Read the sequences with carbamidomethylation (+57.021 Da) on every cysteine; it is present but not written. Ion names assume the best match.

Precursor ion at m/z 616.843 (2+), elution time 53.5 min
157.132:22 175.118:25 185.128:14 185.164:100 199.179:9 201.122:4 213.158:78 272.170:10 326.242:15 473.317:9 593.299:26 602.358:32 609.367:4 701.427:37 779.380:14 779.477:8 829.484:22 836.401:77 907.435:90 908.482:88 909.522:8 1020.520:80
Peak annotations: [(185.164, "a(2)"), (907.435, "y(8)"), (1020.520, "y(9)"), (213.158, "b(2)"), (836.401, "y(7)"), (593.299, "y(5)"), (175.118, "y(1)"), (157.132, "int. IA-CO"), (326.242, "b(3)"), (185.128, "int. IA"), (779.380, "y(6)"), (272.170, "y(2)")]
Call: VIIAGWSAYPR - more likely than not; VLIAGWSAYPR - less likely

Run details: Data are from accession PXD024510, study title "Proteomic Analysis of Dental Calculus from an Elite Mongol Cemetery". Cleaved with trypsin. Mass spectrometer used: Q Exactive.